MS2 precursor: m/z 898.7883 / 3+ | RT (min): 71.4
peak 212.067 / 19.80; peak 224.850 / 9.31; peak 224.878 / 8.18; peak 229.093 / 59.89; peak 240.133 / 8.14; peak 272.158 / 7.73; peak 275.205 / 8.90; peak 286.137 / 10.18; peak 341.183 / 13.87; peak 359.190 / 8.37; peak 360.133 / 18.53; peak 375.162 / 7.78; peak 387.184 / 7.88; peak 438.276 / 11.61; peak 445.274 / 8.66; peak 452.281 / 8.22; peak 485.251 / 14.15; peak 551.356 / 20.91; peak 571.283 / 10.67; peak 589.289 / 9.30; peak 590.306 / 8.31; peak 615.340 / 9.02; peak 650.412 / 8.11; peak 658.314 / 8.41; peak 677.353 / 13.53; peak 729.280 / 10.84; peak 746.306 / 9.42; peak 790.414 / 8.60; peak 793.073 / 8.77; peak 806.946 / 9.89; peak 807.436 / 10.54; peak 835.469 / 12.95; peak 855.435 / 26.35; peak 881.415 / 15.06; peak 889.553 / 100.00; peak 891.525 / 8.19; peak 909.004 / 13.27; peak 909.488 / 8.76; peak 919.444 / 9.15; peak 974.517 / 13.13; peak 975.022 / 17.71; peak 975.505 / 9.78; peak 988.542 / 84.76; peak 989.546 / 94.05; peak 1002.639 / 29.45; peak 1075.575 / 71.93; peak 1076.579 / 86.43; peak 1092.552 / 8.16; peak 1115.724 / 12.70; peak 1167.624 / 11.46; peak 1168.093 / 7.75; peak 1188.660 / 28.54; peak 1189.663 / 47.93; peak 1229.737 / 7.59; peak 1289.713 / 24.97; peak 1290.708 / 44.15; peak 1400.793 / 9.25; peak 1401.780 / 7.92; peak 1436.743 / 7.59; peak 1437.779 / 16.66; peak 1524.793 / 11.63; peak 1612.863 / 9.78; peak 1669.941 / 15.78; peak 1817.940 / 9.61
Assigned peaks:
- 275.205: y2
- 438.276: y3
- 551.356: y4
- 650.412: y5
- 889.553: y8
- 445.274: y8++
- 1002.639: y9
- 1115.724: y10
- 806.946: y15++
- 1669.941: y16
- 835.469: y16++
- 909.004: y17++
- 974.517: y18++
- 1167.624: y22++
- 229.093: b2
- 360.133: b3
- 746.306: b7
- 212.067: b2-NH3
- 729.280: b7-NH3
- 240.133: PAA internal
- 975.022: y18++ iso1
Shortlist:
  NNMTDAVMFGPDGNNLLPAAVLYKK selected as M+1 (confidence 0.90)
Chemical formula: C119H189N31O36S2 | Order taken from the database: T4-V7, P11-N15, P18-A20
Further peaks fit a co-eluting peptide: TGLSFTLSPTLSSSLGAR (2+, m/z 897.99): y10 988.542, y11 1075.575, y12 1188.660, y13 1289.713

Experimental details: The biological source of the sample is Maribacter sp. MAR_2009_72. The sample: strain: MAR_2009_72 (DSM 29384); material: cells; medium: HaHa_100V with 0.3 g/L casamino acids; treatment: galactose; dose: 2 g/L; time: harvest at OD600 0.25. The protein sample was treated with trypsin for digestion. Recorded with HCD fragmentation (instrument: Q Exactive HF).